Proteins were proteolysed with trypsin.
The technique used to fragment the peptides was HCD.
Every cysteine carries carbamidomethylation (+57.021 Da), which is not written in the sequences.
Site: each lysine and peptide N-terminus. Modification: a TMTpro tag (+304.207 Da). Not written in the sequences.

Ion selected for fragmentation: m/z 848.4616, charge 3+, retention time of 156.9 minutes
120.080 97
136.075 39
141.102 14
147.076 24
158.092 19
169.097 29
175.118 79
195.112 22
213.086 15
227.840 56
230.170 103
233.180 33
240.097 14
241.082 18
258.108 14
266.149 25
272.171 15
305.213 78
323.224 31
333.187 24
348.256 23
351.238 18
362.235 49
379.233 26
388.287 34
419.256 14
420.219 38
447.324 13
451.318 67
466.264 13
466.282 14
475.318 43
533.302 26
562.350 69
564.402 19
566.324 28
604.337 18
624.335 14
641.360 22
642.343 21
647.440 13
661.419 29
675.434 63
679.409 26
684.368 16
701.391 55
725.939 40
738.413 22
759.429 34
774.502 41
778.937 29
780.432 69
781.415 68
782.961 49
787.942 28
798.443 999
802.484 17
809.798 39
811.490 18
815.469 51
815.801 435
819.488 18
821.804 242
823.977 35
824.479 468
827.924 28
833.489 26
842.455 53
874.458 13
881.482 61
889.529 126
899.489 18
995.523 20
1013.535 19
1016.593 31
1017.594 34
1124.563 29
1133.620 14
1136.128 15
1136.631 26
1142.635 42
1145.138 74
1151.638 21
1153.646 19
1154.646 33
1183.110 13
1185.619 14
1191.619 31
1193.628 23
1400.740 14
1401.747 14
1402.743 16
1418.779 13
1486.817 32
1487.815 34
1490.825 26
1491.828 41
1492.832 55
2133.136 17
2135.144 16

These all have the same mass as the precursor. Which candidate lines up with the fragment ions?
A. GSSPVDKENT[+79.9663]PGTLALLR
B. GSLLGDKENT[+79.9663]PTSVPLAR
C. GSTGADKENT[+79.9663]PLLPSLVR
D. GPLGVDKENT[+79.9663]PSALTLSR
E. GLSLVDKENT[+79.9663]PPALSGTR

E = GLSLVDKENT[+79.9663]PPALSGTR. Matched b and y ions stand at 2 for A, 4 for B, 2 for C, 2 for D and 17 for E.

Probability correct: 99%
Fragment ions:
  141.10 PA-CO internal
  158.09 y1-NH3
  169.10 PA internal
  175.12 y1
  195.11 PP internal
  266.15 PPA internal
  305.21 intact tag
  333.19 y3
  362.24 b1
  379.23 PPAL internal
  420.22 y4
  447.32 a2
  466.26 PPALS internal
  475.32 b2
  533.30 y5
  562.35 b3
  604.34 y6
  647.44 a4
  661.42 b7++
  675.43 b4
  684.37 y7-NH3
  701.39 y7
  725.94 b8++
  774.50 b5
  778.94 y12-H3PO4++
  780.43 y8-H2O
  781.42 y8-NH3
  782.96 b9++
  798.44 y8
  815.80 parent-H3PO4+++
  824.48 b10-H3PO4++
  827.92 y12++
  842.46 parent-H2O+++
  881.48 y9-H3PO4
  889.53 b6
  995.52 y10-H3PO4
  1124.56 y11-H3PO4